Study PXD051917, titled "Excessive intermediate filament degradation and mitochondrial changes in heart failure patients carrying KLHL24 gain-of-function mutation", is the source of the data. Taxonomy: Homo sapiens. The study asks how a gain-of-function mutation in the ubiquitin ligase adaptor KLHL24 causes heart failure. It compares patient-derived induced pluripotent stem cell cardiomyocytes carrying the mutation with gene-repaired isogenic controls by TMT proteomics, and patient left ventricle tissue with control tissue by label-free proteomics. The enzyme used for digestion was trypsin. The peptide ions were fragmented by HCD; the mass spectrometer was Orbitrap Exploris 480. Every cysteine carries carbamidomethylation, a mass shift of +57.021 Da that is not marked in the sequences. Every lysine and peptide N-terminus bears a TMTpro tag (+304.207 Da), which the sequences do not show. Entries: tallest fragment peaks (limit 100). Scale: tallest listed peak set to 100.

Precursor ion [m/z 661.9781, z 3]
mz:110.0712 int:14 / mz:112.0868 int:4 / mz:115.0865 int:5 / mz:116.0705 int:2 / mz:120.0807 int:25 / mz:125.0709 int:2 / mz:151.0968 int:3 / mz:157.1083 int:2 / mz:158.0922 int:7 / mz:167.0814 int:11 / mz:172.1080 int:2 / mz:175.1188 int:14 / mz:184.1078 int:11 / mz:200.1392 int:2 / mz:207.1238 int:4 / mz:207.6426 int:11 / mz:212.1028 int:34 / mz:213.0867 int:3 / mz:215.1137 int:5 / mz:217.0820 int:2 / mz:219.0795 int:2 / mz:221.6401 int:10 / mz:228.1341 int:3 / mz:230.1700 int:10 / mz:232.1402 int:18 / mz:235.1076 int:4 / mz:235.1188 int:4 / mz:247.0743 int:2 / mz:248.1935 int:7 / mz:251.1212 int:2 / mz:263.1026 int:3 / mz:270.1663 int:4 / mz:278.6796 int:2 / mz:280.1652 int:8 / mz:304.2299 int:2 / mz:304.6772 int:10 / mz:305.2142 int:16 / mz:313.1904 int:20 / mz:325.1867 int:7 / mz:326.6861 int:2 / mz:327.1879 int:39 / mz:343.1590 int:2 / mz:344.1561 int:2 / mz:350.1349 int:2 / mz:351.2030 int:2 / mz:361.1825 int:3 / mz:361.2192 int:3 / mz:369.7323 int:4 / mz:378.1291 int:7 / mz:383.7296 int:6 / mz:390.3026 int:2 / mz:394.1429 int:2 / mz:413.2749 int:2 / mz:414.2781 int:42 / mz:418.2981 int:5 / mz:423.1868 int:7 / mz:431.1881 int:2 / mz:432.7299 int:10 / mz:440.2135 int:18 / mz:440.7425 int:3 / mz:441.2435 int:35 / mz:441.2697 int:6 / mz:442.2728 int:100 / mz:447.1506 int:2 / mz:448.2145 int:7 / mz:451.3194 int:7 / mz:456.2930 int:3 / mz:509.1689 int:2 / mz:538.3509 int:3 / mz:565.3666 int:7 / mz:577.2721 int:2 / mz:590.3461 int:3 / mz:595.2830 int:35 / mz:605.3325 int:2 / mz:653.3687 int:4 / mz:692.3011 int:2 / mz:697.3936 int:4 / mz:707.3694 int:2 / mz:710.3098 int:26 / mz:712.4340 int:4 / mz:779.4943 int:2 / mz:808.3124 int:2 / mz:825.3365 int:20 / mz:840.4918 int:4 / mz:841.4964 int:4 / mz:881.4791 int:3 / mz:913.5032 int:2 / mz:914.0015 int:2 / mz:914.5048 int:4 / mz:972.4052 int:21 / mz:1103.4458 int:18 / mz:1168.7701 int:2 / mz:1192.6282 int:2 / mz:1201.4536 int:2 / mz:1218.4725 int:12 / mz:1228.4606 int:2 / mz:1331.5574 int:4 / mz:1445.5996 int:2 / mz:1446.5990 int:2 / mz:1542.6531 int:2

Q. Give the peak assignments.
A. 175.1188 = y1 +R, 232.1402 = y2 +G, 361.1825 = y3 +E, 448.2145 = y4 +S, 595.2830 = y5 +F, 710.3098 = y6 +D, 825.3365 = y7 +D, 972.4052 = y8 +F, 1103.4458 = y9 +M, 1218.4725 = y10 +D, 1331.5574 = y11 +L, 1445.5996 = y12 +N, 1542.6531 = y13 +P, 442.2728 = b1 +H, 221.6401 = b1++, 270.1663 = b2++ +P, 653.3687 = b3 +N, 327.1879 = b3++, 383.7296 = b4++ +L, 881.4791 = b5 +D, 441.2435 = b5++, 157.1083 = y1-H2O, 158.0922 = y1-NH3, 215.1137 = y2-NH3, 344.1561 = y3-NH3, 431.1881 = y4-NH3, 577.2721 = y5-H2O, 692.3011 = y6-H2O, 808.3124 = y7-NH3, 1201.4536 = y10-NH3, 432.7299 = b5-NH3++, 414.2781 = a1, 184.1078 = internal PN-CO, 200.1392 = internal NL-CO, 212.1028 = internal PN, 217.0820 = internal SE, 219.0795 = internal DM-CO, 228.1341 = internal NL, 235.1076 = internal FS, 247.0743 = internal DM, 263.1026 = internal FD, 325.1867 = internal PNL, 343.1590 = internal NLD, 350.1349 = internal DFS, 378.1291 = internal FDD, 394.1429 = internal DMF, 440.2135 = internal PNLD, 509.1689 = internal DMFD, 110.0712 = imm. H, 112.0868 = imm. R-NH3, 120.0807 = imm. F, 305.2142 = whole tag, 1446.5990 = y12 13C

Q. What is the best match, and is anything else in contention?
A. HPNLDMFDDFSEGR 99%

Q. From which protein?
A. Transcription factor GATA-4 (GATA4, P43694), residues 202 to 215.

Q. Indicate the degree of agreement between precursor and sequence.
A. Using the theoretical m/z of 661.9778, one obtains an error of +0.4 ppm.